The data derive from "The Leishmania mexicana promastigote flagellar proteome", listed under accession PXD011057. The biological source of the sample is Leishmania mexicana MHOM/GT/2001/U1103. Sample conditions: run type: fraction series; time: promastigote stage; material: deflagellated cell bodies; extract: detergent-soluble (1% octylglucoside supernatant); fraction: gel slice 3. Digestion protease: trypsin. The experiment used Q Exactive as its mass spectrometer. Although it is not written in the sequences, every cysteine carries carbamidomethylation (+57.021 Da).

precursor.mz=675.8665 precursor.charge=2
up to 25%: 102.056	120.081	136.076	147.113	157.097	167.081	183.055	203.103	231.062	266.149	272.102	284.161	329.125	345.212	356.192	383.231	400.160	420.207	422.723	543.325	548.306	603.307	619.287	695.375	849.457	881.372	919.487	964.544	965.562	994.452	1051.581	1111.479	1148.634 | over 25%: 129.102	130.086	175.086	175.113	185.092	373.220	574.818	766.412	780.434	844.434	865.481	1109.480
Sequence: TTPSVVAFKGSEK
Estimated confidence: 99%
Other contenders: none in contention
Mods: none
Matched intensity: 55%
Bonds covered: 9 of 12
Measured neutral mass: 1349.718 Da
Marked peaks:
y1 +K	147.113
y4 +GSE	420.207
y5 +K	548.306
y6 +F	695.375
y7 +A	766.412
y8 +V	865.481
y9 +V	964.544
y10 +S	1051.581
y11 +P	1148.634
y11++	574.818
b2 +TT	203.103
y1-H2O	129.102
y1-NH3	130.086
b2-H2O	185.092
int. PSV-H2O	266.149
int. PSV	284.161
int. PSVV	383.231
Imm-E	102.056
Imm-F	120.081